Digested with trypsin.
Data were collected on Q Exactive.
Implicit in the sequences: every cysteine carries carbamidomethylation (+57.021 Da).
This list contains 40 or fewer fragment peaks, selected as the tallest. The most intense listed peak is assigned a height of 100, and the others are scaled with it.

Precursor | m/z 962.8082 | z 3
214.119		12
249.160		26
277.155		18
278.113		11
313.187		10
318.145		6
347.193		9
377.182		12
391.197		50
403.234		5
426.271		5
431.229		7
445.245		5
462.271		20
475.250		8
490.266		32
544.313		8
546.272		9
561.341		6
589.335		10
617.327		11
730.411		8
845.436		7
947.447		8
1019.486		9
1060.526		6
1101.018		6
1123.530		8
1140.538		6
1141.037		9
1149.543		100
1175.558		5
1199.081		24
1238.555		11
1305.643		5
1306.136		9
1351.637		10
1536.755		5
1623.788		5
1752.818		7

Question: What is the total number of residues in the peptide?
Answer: Length: 26 residues.

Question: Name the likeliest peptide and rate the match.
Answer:
#1 LYNVVPYGIDESGKIDYDDIAAQAEK | 99%

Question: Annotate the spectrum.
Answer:
214.119 → internal NV
249.160 → a2
277.155 → b2
278.113 → internal YN
313.187 → internal NVV
318.145 → internal PYG
347.193 → y3
377.182 → internal YNV
391.197 → b3
431.229 → internal PYGI
462.271 → a4
475.250 → y4
490.266 → b4
561.341 → a5
589.335 → b5
617.327 → y6
730.411 → y7
845.436 → y8
1019.486 → y19++
1101.018 → y20++
1123.530 → y10
1140.538 → y21-H2O++
1141.037 → y21-NH3++
1149.543 → y21++
1199.081 → y22++
1238.555 → y11
1305.643 → y24++
1306.136 → b24++
1351.637 → y12
1536.755 → y14
1623.788 → y15
1752.818 → y16

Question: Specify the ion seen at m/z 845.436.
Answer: The peak at m/z 845.436 is the ion y8, which here means the last 8 residues (DIAAQAEK), charge 1+.

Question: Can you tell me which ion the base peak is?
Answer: The signal at m/z 1149.543 is annotated y21++: the last 21 residues (PYGIDESGKIDYDDIAAQAEK), charge 2+.

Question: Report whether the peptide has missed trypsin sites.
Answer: 1; cleavage was missed after K14.